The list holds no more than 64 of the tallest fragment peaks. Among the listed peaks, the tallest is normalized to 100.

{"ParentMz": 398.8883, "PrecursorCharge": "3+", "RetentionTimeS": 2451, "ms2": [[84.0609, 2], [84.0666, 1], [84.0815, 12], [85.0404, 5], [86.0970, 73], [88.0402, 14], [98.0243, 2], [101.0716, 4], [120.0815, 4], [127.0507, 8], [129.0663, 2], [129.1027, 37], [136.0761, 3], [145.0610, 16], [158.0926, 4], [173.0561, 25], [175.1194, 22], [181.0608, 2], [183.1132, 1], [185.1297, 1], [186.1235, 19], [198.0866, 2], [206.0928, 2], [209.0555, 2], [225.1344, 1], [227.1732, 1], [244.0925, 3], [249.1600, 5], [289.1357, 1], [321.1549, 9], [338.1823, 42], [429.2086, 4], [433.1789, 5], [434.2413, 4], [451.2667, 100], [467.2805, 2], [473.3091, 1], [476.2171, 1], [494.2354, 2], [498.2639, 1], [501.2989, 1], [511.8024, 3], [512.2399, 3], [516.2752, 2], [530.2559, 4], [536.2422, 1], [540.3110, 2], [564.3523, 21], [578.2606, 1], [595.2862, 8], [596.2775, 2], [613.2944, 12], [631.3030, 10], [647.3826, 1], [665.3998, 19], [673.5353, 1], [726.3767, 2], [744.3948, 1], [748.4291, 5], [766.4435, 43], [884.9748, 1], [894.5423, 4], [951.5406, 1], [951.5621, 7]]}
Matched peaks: y1 (175.1194), y2 (338.1823), y3 (451.2667), y4 (564.3523), y5 (665.3998), y6 (766.4435), y7 (894.5423), y8 (951.5621), y9^2 (511.8024), y10^2 (540.3110), b2 (173.0561), b3 (244.0925), b5 (429.2086), b6 (530.2559), b7 (631.3030), b8 (744.3948), y1-NH3 (158.0926), y2-NH3 (321.1549), y3-NH3 (434.2413), y5-H2O (647.3826), y6-H2O (748.4291), y8-H2O^2 (467.2805), b6-H2O (512.2399), b7-H2O (613.2944), b8-H2O (726.3767), a1 (88.0402), a2 (145.0610), internal-GA-CO (101.0716), internal-GA (129.0663), internal-GK (186.1235), internal-IL (227.1732), immonium K-NH3 (84.0815), immonium L/I (86.0970), immonium Y (136.0761)
Best match: DGAGKTTILYR (confidence 99%)
Elemental formula: C52H87N15O17
Calculated monoisotopic mass: 1193.6404 Da
Error: +2.2 ppm
Backbone bonds with an ion: 10 of 10
From protein: ADP-ribosylation factor-like protein 1 (ARL1, P40616)
Location: 26-36
Precursor neutral mass: 1193.643 Da
Residues whose order the peaks leave open: none

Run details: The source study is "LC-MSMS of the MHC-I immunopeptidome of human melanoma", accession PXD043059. Species of origin: Homo sapiens. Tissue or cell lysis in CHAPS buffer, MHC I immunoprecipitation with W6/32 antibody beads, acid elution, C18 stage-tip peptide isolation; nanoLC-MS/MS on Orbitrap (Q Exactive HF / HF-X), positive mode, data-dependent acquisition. Sample details: extract: MHC class I immunoprecipitated peptides. The spectra come from peptides that were not subjected to protease digestion.